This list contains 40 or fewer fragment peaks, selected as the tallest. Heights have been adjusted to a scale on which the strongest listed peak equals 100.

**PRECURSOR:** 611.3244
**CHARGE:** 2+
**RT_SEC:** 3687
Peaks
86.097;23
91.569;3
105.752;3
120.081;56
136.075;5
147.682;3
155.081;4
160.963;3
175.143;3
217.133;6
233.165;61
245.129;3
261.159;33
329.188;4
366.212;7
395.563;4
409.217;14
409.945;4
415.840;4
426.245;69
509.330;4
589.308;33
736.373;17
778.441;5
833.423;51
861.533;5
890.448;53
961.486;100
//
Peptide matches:
1. FLAGPFYPPGR | very high
Mods: none; Intensity explained: 92%; Backbone bonds with an ion: 7 of 10; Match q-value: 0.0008; Order not shown by the fragments: F1-L2, P9-R11
Annotated peaks:
86.097: immonium L/I
120.081: immonium F
136.075: immonium Y
155.081: int. GP
217.133: int. PF-CO
233.165: a2
245.129: int. PF
261.159: b2
329.188: y3
409.217: y4-NH3
426.245: y4
589.308: y5
736.373: y6
833.423: y7
890.448: y8
961.486: y9

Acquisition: Derived from Paramecium tetraurelia. The digestion used trypsin. Data were collected on timsTOF Pro 2.